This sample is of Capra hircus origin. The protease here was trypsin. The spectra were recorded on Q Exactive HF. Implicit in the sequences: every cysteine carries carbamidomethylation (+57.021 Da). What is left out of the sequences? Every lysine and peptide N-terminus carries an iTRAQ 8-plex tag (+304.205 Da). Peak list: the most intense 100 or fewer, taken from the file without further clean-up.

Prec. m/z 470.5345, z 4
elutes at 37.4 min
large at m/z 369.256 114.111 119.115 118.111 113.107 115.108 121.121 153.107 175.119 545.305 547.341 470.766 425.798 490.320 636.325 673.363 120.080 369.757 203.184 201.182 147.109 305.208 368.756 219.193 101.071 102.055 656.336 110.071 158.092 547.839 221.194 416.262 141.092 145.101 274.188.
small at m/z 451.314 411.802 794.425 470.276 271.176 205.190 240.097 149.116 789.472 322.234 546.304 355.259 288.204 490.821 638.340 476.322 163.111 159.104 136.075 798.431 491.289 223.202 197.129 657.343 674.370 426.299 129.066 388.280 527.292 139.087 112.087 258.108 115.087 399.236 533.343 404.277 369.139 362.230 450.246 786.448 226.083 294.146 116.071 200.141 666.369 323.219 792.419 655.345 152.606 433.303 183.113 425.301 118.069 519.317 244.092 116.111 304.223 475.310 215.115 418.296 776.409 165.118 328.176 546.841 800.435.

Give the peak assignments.
101.071 is immonium Q, 102.055 is immonium E, 112.087 is immonium R-NH3, 113.107 is tag reporter, 114.111 is tag reporter, 115.108 is tag reporter, 116.111 is tag reporter, 118.111 is tag reporter, 119.115 is tag reporter, 121.121 is tag reporter, 158.092 is y(1)-NH3, 175.119 is y(1), 271.176 is y(2)-NH3, 288.204 is y(2), 328.176 is y(5)-H2O++, 369.256 is b(1)++, 369.757 is b(1)++ isotope, 399.236 is y(3)-NH3, 416.262 is y(3), 425.798 is b(2)++, 426.299 is b(2)++ isotope, 490.320 is b(3)++, 490.821 is b(3)++ isotope, 527.292 is y(4)-H2O, 545.305 is y(4), 546.304 is y(4) isotope, 547.341 is b(4)++, 547.839 is b(4)++ isotope, 655.345 is y(5)-H2O, 656.336 is y(5)-NH3, 657.343 is y(5)-NH3 isotope, 673.363 is y(5), 674.370 is y(5) isotope, 786.448 is y(6)

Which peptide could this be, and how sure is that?
KIENLQEQLR
Certainty: 99%

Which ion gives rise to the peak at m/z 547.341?
At m/z 547.341 the ion is b(4)++, which denotes the first 4 residues (KIEN), charge 2+.

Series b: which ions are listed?
b1, b2, b3 and b4.